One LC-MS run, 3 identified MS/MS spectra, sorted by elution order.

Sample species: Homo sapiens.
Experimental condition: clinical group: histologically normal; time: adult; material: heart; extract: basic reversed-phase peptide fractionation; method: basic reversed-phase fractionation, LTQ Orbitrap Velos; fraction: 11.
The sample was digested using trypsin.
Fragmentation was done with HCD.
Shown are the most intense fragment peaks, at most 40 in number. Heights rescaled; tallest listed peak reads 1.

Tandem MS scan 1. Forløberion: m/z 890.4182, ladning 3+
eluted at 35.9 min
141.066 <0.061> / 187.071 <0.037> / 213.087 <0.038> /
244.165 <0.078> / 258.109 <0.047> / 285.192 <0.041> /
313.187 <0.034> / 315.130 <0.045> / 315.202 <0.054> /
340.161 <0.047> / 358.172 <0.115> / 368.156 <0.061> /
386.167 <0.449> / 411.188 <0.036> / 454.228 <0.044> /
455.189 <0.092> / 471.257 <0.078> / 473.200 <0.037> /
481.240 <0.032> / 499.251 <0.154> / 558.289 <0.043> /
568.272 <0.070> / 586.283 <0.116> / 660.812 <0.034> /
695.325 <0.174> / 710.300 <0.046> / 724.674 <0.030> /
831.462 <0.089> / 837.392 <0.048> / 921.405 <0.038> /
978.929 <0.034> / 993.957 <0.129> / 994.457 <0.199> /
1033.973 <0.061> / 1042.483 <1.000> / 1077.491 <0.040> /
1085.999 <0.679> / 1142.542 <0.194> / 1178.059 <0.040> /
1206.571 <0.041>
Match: N(deam)AAGAISPPSEPSDAITC(cam)RDDVEAPK
Confidence in the match: 90%
Lower-ranked matches: none found
Molecular formula: C110H177N31O44S
Mass error: +1.5 ppm
Cleavages seen: 10 of 25
From protein: Titin (TTN, Q8WZ42)
Position in protein: 22362-22387
Taxon: Homo sapiens
Annotation:
244.165 → y2
315.202 → y3
837.392 → y15^2
993.957 → y18^2
1042.483 → y19^2
1085.999 → y20^2
1142.542 → y21^2
1178.059 → y22^2
1206.571 → y23^2
187.071 → b2
258.109 → b3
315.130 → b4
386.167 → b5
499.251 → b6
586.283 → b7
1033.973 → y19-NH3^2
1077.491 → y20-NH3^2
368.156 → b5-H2O
481.240 → b6-H2O
568.272 → b7-H2O
358.172 → a5
471.257 → a6
558.289 → a7
313.187 → AGAI internal
411.188 → PPSE internal
994.457 → y18^2 iso1

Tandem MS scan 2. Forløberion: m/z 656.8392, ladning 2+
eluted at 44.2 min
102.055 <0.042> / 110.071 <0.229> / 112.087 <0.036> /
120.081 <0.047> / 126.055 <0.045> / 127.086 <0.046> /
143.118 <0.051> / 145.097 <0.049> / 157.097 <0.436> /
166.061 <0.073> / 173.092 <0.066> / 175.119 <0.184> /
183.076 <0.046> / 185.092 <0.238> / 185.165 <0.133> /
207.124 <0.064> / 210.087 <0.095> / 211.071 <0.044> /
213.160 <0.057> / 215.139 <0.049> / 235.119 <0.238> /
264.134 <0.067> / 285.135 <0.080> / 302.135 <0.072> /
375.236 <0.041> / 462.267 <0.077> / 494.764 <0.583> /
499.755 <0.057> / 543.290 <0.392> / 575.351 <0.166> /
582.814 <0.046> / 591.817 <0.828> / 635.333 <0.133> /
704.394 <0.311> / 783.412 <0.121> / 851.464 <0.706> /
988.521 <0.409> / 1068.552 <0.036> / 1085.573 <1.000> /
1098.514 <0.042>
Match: (carb)-SPPHFELSSLR
Confidence in the match: 99%
Lower-ranked matches: none found
Molecular formula: C58H89N17O18
Mass error: +5.1 ppm
Cleavages seen: 9 of 10
From protein: Titin (TTN, Q8WZ42)
Position in protein: 33058-33068
Taxon: Homo sapiens
Annotation:
175.119 → y1
375.236 → y3
462.267 → y4
575.351 → y5
704.394 → y6
851.464 → y7
988.521 → y8
494.764 → y8^2
1085.573 → y9
543.290 → y9^2
591.817 → y10^2
1068.552 → y9-NH3
582.814 → y10-H2O^2
210.087 → b2-H2O
207.124 → PH-CO internal
235.119 → PH internal
285.135 → HF internal
102.055 → Imm-E
110.071 → Imm-H
112.087 → Imm-R-NH3
120.081 → Imm-F

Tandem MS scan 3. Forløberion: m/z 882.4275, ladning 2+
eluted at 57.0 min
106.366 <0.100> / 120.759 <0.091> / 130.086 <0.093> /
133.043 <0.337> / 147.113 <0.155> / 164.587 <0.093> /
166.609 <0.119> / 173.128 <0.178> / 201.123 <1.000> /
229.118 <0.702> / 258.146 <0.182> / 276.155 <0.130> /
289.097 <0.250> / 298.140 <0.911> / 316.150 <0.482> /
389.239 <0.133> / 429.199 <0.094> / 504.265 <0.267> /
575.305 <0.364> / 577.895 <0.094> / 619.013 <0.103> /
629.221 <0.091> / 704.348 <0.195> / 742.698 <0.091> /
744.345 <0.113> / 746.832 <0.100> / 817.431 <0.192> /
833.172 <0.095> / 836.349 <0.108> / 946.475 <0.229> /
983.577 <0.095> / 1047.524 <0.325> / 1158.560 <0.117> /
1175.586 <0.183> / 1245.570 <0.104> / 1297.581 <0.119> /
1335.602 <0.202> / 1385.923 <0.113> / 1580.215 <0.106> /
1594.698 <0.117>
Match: DLSLC(cam)QTELEADLEK
Confidence in the match: 99%
Lower-ranked matches: none found
Molecular formula: C73H122N18O30S
Mass error: +6.2 ppm
Cleavages seen: 13 of 14
From protein: Sorbin and SH3 domain-containing protein 1 (SORBS1, Q9BX66)
Position in protein: 607-621
Taxon: Homo sapiens
Annotation:
147.113 → y1
276.155 → y2
389.239 → y3
504.265 → y4
575.305 → y5
704.348 → y6
817.431 → y7
946.475 → y8
1047.524 → y9
1175.586 → y10
1335.602 → y11
229.118 → b2
316.150 → b3
130.086 → y1-NH3
258.146 → y2-H2O
1158.560 → y10-NH3
298.140 → b3-H2O
201.123 → a2
289.097 → C(cam)Q internal
429.199 → LEAD internal
133.043 → Imm-C(cam)